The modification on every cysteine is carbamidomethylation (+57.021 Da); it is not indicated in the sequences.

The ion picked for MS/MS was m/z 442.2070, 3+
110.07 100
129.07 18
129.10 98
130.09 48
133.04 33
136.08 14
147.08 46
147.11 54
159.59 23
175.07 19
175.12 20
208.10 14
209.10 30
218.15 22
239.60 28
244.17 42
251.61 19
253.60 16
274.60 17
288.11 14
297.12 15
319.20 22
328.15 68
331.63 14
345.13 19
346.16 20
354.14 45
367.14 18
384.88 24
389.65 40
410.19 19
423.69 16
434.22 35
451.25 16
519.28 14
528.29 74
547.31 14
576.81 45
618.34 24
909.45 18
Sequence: HAHCSNALDTAK, 99%
Modified residues: only the fixed ones; Theoretical neutral mass: 1323.5990 Da; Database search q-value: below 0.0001; Protein match: Ligand dependent nuclear receptor corepressor (Lcor, A0A571BF12); Protein's organism: Mus musculus; Observed mass: 1323.599 Da
Identified fragments: imm(H) = 110.07, y1-H2O = 129.10, y1-NH3 = 130.09, imm(C(cam)) = 133.04, y1 = 147.11, b2 = 209.10, y2 = 218.15, b4 2+ = 253.60, b5-H2O 2+ = 288.11, b5 2+ = 297.12, y3 = 319.20, b3-H2O = 328.15, b6-H2O 2+ = 345.13, b3 = 346.16, b6 2+ = 354.14, b7 2+ = 389.65, y4 = 434.22, y5 = 547.31, y6 = 618.34

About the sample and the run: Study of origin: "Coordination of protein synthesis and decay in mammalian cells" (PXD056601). The sample is from Mus musculus. The proteins had been digested by trypsin. Spectra were recorded on Orbitrap Exploris 480 using HCD fragmentation.